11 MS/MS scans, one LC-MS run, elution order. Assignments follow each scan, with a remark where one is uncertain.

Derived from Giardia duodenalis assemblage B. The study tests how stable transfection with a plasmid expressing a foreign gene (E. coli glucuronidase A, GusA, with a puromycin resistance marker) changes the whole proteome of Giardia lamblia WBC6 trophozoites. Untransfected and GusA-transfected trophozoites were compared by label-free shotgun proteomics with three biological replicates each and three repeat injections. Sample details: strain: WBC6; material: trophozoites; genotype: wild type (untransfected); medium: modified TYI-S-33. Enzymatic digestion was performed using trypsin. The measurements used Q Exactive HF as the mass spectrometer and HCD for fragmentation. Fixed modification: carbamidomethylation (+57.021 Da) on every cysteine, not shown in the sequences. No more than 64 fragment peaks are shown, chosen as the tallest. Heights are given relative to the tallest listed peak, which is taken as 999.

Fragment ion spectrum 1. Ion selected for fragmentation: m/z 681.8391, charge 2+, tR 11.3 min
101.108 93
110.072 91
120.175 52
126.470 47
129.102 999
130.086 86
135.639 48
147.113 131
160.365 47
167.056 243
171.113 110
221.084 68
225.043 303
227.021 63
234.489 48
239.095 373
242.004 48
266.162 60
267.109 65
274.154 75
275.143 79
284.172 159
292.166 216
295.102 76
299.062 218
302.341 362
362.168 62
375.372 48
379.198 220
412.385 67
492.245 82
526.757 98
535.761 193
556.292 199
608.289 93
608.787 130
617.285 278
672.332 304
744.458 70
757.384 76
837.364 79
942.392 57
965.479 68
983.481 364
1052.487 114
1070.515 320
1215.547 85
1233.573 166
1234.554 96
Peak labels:
mz,ion
147.113,y1+ +K
284.172,y2+ +H
757.384,y6+
983.481,y8+ +PE
492.245,y8++
1070.515,y9+ +S
535.761,y9++
1233.573,y10+ +Y
617.285,y10++
292.166,b2+ +KY
379.198,b3+ +S
608.289,b10++
129.102,y1-H2O+
130.086,y1-NH3+
266.162,y2-H2O+
965.479,y8-H2O+
1052.487,y9-H2O+
526.757,y9-H2O++
608.787,y10-NH3++
274.154,b2-H2O+
275.143,b2-NH3+
362.168,b3-NH3+
101.108,a1+
672.332,precursor-H2O++
267.109,int. EH
110.072,imm H
Candidate sequences:
  KYSPESKEEHK as its M+1 isotope, 99%
Elemental formula: C59H92N16O21
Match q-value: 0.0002

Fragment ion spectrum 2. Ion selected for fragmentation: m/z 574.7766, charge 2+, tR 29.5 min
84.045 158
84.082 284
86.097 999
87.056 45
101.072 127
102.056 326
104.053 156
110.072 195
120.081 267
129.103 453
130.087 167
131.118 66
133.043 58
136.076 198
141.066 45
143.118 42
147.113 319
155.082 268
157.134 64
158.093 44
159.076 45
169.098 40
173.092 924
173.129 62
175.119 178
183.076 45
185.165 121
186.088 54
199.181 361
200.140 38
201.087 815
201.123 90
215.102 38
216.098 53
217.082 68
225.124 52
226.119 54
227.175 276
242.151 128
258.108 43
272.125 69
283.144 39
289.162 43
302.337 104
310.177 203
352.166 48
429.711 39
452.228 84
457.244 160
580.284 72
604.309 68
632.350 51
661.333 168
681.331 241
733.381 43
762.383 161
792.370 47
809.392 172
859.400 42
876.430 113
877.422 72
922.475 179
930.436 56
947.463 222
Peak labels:
mz,ion
147.113,y1+ +K
310.177,y2+ +Y
457.244,y3+ +F
604.309,y4+ +F
661.333,y5+ +G
762.383,y6+ +T
876.430,y7+ +N
947.463,y8+ +A
201.087,b2+ +AE
272.125,b3+ +A
129.103,y1-H2O+
130.087,y1-NH3+
859.400,y7-NH3+
429.711,y7-H2O++
930.436,y8-NH3+
183.076,b2-H2O+
173.092,a2+
352.166,int. GFF
84.045,imm E-H2O
84.082,imm K-NH3
87.056,imm N
102.056,imm E
120.081,imm F
136.076,imm Y
Candidate sequences:
  AEANTGFFYK as its M+1 isotope, 99%
Elemental formula: C54H74N12O16
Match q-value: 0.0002

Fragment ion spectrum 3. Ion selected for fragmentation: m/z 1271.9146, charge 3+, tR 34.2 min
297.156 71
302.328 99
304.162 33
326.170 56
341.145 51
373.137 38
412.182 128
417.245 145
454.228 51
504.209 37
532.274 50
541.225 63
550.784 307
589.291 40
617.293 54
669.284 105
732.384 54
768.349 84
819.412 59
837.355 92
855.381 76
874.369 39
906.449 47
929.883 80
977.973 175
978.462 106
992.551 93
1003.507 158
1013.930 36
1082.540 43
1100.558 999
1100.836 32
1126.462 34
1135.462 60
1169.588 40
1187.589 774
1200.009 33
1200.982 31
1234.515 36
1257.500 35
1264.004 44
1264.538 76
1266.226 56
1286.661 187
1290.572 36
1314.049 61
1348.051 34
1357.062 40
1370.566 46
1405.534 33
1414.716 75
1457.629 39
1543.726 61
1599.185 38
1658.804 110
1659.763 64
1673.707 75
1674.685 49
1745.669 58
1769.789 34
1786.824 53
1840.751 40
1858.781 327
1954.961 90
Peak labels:
mz,ion
304.162,y2+ +ER
417.245,y3+ +I
532.274,y4+ +D
732.384,y6+ +SI
819.412,y7+ +S
906.449,y8+ +S
1003.507,y9+ +P
1100.558,y10+ +P
550.784,y10++
1187.589,y11+ +S
1286.661,y12+ +V
1414.716,y13+ +Q
1658.804,y15+ +DE
1786.824,y16+ +Q
1954.961,y18+ +PA
977.973,y18++
1290.572,y24++
326.170,b3+ +LPD
454.228,b4+ +Q
617.293,b5+ +Y
1370.566,b11+
1457.629,b12+ +S
1673.707,b14+ +TD
837.355,b14++
1858.781,b16+ +GQ
929.883,b16++
1013.930,b18++ +PA
1135.462,b20++ +QD
1200.009,b21++ +E
1264.004,b22++ +Q
1357.062,b24++ +VS
1082.540,y10-H2O+
1169.588,y11-H2O+
1769.789,y16-NH3+
1840.751,b16-H2O+
1126.462,b20-H2O++
1348.051,b24-H2O++
297.156,int. QPA
341.145,int. PDQ
373.137,int. QDE
412.182,int. PAQD
504.209,int. PDQY
541.225,int. PAQDE
669.284,int. PAQDEQ
Candidate sequences:
  LPDQYTEEEQHSTDGQPAQDEQVSPPSSSIDIER as its M+1 isotope, 90%
Elemental formula: C158H242N44O66
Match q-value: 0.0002

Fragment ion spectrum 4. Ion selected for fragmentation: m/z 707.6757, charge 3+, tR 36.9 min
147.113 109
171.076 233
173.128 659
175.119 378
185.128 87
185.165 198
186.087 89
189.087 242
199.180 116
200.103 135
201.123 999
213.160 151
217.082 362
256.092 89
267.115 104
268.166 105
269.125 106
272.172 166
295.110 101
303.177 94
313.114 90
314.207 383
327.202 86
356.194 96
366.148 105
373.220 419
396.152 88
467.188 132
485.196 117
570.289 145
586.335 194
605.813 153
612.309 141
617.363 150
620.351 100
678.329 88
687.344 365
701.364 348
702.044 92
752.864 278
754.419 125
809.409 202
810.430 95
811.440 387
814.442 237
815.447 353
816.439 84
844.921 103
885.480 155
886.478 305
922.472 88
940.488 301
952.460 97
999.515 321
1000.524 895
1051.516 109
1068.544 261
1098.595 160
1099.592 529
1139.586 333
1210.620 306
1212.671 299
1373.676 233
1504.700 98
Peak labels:
mz,ion
175.119,y1+ +R
617.363,y5+
754.419,y6+ +H
811.440,y7+ +G
940.488,y8+ +E
1068.544,y9+ +Q
1139.586,y10+ +A
570.289,y10++
1210.620,y11+ +A
605.813,y11++
1373.676,y12+ +Y
687.344,y12++
1504.700,y13+ +M
752.864,y13++
809.409,y14++ +L
844.921,y15++ +A
952.460,y18++ +GGT
217.082,b2+ +TD
922.472,y8-H2O+
1051.516,y9-NH3+
678.329,y12-H2O++
256.092,b3-H2O+
313.114,b4-H2O+
485.196,b6-H2O+
189.087,a2+
366.148,int. MYA
Candidate sequences:
  TDGGTALMYAAQEGHTEIVR as its M+1 isotope, 99%
Elemental formula: C89H142N26O32S
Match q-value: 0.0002

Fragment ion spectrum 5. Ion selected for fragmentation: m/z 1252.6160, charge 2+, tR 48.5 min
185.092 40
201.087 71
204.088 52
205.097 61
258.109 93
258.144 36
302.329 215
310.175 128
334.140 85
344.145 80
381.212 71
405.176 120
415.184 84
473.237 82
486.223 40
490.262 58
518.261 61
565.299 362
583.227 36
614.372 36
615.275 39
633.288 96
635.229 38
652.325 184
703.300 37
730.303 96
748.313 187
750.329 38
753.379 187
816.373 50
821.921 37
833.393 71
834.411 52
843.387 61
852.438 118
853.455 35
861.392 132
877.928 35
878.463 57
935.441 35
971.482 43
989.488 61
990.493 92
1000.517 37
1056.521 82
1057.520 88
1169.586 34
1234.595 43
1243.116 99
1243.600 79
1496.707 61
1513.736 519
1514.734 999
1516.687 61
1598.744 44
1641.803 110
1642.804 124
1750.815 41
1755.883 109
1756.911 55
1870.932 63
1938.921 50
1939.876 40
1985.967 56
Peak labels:
mz,ion
310.175,y2+ +YK
381.212,y3+ +A
565.299,y5+ +PS
652.325,y6+ +S
753.379,y7+ +T
852.438,y8+ +V
1056.521,y10+ +GF
1513.736,y14+
1641.803,y15+ +K
205.097,b2+ +FG
334.140,b3+ +E
405.176,b4+ +A
518.261,b5+ +L
633.288,b6+ +D
748.313,b7+ +D
861.392,b8+ +L
989.488,b9+ +K
1496.707,y14-NH3+
615.275,b6-H2O+
730.303,b7-H2O+
843.387,b8-H2O+
971.482,b9-H2O+
490.262,a5+
1243.116,precursor-NH3++
185.092,int. PS
201.087,int. EA
258.109,int. GEA
344.145,int. LDD
415.184,int. ALDD
990.493,b9+ isotope
1057.520,y10+ isotope
1514.734,y14+ isotope
1642.804,y15+ isotope
Candidate sequences:
  FGEALDDLKPSCLGFVTSPSAYK as its M+2 isotope, 99%
Elemental formula: C113H172N26O36S
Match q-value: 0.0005

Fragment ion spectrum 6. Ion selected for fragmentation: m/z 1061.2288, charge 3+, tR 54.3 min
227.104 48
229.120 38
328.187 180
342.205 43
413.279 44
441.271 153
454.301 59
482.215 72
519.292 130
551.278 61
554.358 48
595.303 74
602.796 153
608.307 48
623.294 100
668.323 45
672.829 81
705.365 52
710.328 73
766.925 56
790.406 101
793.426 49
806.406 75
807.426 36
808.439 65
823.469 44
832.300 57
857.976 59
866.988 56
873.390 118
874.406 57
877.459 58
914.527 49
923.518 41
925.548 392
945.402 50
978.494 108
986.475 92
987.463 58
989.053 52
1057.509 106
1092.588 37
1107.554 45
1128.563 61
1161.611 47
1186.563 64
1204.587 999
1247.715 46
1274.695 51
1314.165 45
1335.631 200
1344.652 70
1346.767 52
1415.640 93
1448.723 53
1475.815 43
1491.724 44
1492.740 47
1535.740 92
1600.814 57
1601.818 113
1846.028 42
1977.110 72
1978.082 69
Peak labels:
mz,ion
705.365,y6+
806.406,y7+ +T
877.459,y8+ +A
978.494,y9+ +T
1107.554,y10+ +E
1204.587,y11+ +P
602.796,y11++
1335.631,y12+ +M
668.323,y12++
1448.723,y13+ +L
1535.740,y14+ +S
1128.563,y21++
1314.165,y24++ +NTR
328.187,b3+ +VID
441.271,b4+ +L
554.358,b5+ +I
925.548,b8+ +NTR
1247.715,b11+ +PPQ
1346.767,b12+ +V
1475.815,b13+ +E
766.925,b14++ +G
823.469,b15++ +L
866.988,b16++ +S
1846.028,b17+ +L
923.518,b17++
1977.110,b18+ +M
989.053,b18++
1186.563,y11-H2O+
857.976,b16-H2O++
914.527,b17-H2O++
413.279,a4+
227.104,int. PE
229.120,int. ID
342.205,int. IDL
608.307,int. PPQVEG
Candidate sequences:
  VIDLINTRPPQVEGLSLMPETATCGDILK as its M+1 isotope, 99%
Elemental formula: C138H234N36O45S2
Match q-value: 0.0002

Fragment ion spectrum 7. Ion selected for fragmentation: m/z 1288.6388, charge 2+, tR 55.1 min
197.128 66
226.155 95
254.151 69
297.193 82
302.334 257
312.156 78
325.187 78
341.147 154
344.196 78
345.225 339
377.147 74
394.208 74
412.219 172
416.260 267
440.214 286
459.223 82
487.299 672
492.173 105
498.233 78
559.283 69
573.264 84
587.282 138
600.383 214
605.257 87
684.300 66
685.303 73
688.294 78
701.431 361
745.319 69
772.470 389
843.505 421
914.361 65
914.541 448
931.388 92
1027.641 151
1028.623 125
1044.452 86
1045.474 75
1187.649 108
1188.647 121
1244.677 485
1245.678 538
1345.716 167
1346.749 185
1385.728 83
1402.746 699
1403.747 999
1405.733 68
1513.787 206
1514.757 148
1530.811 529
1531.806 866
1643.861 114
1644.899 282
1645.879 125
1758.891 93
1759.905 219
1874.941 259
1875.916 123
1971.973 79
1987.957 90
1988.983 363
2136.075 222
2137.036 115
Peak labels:
mz,ion
345.225,y3+ +GLR
416.260,y4+ +A
487.299,y5+ +A
600.383,y6+ +I
701.431,y7+ +T
772.470,y8+ +A
843.505,y9+ +A
914.541,y10+ +A
1027.641,y11+ +I
1187.649,y12+ +C
1244.677,y13+ +G
1345.716,y14+ +T
1402.746,y15+ +G
1531.806,y16+ +Q[+0.9840]
1644.899,y17+ +I
1759.905,y18+ +D
1874.941,y19+ +D
1988.983,y20+ +N
341.147,b4+
440.214,b5+ +V
587.282,b6+ +F
931.388,b9+ +NDD
1044.452,b10+ +I
1385.728,y15-NH3+
1513.787,y16-H2O+
1514.757,y16-NH3+
1971.973,y20-NH3+
684.300,b7-NH3+
914.361,b9-NH3+
412.219,a5+
197.128,int. PV
254.151,int. GPV
325.187,int. AGPV
344.196,int. PVF
377.147,int. FND
492.173,int. FNDD
573.264,int. PVFND
688.294,int. PVFNDD
685.303,b7-NH3+ isotope
1188.647,y12+ isotope
1245.678,y13+ isotope
1403.747,y15+ isotope
Candidate sequences:
  DAGPVFNDDIQ[+0.9840]GTGCIAAATIAAGLR as its M+1 isotope, 70%
  DAGPVFNDDIQGTGCIAAATIAAGLR as its M+2 isotope, 20%

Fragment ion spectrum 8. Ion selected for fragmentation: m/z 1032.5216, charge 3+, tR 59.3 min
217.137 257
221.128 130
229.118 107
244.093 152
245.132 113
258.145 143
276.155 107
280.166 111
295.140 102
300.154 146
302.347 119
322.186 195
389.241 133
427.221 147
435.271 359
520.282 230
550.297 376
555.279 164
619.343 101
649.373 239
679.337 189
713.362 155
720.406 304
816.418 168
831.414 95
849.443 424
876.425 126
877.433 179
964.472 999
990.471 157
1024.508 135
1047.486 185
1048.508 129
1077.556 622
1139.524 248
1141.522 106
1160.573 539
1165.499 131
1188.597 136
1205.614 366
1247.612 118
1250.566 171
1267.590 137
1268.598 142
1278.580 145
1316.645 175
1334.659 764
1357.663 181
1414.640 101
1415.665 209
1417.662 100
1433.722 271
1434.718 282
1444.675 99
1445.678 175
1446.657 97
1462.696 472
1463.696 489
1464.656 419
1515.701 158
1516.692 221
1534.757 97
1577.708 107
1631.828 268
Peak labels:
mz,ion
322.186,y2+ +FR
435.271,y3+ +L
550.297,y4+ +D
649.373,y5+ +V
720.406,y6+ +A
849.443,y7+ +E
964.472,y8+ +D
1077.556,y9+ +I
1205.614,y10+ +Q
1334.659,y11+ +E
1433.722,y12+ +V
1631.828,y14+ +PT
816.418,y14++
300.154,b3+ +GIE
713.362,b6+ +YLH
876.425,b7+ +Y
990.471,b8+ +N
1047.486,b9+ +G
1160.573,b10+ +I
1247.612,b11+ +S
1462.696,b13+ +TN
1188.597,y10-NH3+
1316.645,y11-H2O+
1444.675,b13-H2O+
1445.678,b13-NH3+
229.118,int. VE
258.145,int. GIS
427.221,int. PTVE
555.279,int. PTVEQ
877.433,b7+ isotope
1434.718,y12+ isotope
1463.696,b13+ isotope
Candidate sequences:
  GIEYLHYNGISTNPTVEQIDEAVDLFR as its M+2 isotope, 85%
  GIEYLHYNGISTN[+0.9840]PTVEQIDEAVDLFR as its M+1 isotope, 5%
Elemental formula: C138H209N35O46
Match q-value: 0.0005

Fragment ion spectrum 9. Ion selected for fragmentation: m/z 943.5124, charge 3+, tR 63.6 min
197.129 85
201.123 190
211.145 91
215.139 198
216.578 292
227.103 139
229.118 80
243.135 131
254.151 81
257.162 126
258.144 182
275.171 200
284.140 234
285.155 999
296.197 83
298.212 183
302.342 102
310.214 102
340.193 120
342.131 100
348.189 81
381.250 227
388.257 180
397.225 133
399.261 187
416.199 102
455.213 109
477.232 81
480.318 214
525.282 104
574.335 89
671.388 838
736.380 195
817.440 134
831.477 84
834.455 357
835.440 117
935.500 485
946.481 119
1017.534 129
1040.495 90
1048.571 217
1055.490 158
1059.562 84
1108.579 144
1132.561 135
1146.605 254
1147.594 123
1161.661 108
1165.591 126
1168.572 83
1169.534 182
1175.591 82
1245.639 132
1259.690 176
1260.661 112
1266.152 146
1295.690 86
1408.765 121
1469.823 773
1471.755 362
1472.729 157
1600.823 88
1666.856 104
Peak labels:
mz,ion
275.171,y2+ +QK
388.257,y3+ +I
574.335,y4+ +W
671.388,y5+ +P
834.455,y6+ +Y
935.500,y7+ +T
1048.571,y8+ +I
1161.661,y9+ +L
817.440,y13++
1108.579,y18++
1165.591,y19++ +N
298.212,b3+ +ALL
399.261,b4+ +T
1295.690,b12+
1408.765,b13+ +I
1666.856,b15+ +EE
257.162,y2-H2O+
258.144,y2-NH3+
381.250,b4-H2O+
480.318,b5-H2O+
397.225,int. PWI
525.282,int. PWIQ
Candidate sequences:
  ALLTVNPDDRVTIEELITYPWIQK as its M+1 isotope, 99%
Elemental formula: C130H207N31O39
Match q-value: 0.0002

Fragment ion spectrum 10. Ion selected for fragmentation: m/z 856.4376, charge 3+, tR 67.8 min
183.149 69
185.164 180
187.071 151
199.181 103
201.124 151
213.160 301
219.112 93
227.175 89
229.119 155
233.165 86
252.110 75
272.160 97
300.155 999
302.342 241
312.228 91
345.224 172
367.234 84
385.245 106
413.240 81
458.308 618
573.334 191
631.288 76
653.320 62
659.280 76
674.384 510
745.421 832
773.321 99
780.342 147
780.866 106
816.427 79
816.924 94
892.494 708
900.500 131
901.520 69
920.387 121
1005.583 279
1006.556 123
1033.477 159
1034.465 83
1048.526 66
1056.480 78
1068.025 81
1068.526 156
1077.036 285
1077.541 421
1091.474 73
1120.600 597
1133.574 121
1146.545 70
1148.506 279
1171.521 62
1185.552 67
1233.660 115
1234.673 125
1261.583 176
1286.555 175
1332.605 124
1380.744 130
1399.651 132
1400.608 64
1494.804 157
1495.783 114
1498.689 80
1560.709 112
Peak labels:
mz,ion
345.224,y3+ +GLR
458.308,y4+ +L
573.334,y5+ +D
674.384,y6+ +T
745.421,y7+ +A
892.494,y8+ +F
1005.583,y9+ +L
1120.600,y10+ +D
1380.744,y12+ +FI
1494.804,y13+ +N
816.427,y14++ +H
1048.526,y18++
1077.036,y19++ +G
1133.574,y20++ +L
187.071,b2+ +AD
300.155,b3+ +L
413.240,b4+ +L
1185.552,b11+
1332.605,b12+ +F
1560.709,b14+ +ID
780.866,b14++
1068.025,y19-H2O++
1068.526,y19-NH3++
272.160,a3+
385.245,a4+
199.181,int. LL-CO
201.124,int. DL-CO
219.112,int. FA
227.175,int. LL
229.119,int. DL
252.110,int. HN
816.924,y14++ isotope
1077.541,y19++ isotope
Candidate sequences:
  ADLLGSFTEHNFIDLFATDLGLR as its M+2 isotope, 99%
Elemental formula: C117H177N29O36
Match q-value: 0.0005

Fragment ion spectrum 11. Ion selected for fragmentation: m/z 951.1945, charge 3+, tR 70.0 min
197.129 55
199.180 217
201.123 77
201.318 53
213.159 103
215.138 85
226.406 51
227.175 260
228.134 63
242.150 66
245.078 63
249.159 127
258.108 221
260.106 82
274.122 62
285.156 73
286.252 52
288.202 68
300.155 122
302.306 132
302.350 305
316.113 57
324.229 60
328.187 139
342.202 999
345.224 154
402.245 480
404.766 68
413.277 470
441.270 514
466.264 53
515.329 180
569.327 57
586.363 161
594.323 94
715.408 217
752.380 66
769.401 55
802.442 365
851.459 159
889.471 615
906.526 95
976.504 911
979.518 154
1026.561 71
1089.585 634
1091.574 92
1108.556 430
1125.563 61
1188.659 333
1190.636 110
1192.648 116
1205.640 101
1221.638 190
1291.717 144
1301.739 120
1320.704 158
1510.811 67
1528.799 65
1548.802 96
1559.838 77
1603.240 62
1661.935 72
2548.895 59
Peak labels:
mz,ion
288.202,y2+ +LR
345.224,y3+ +G
402.245,y4+ +G
515.329,y5+ +L
586.363,y6+ +A
715.408,y7+ +E
802.442,y8+ +S
889.471,y9+ +S
976.504,y10+ +S
1089.585,y11+ +L
1188.659,y12+ +V
1301.739,y13+ +I
227.175,b2+ +LL
342.202,b3+ +D
441.270,b4+ +V
906.526,b9+
1192.648,b12+ +QSA
1291.717,b13+ +V
199.180,a2+
413.277,a4+
197.129,int. VP
201.123,int. LS
213.159,int. IV
228.134,int. VQ
242.150,int. IQ
258.108,int. QE
328.187,int. LDV
466.264,int. PPTGI
594.323,int. PPTGIQ
Candidate sequences:
  LLDVPPTGIQSAVQEIVLSSSEALGGLR as its M+2 isotope, 95%
Elemental formula: C125H213N33O42
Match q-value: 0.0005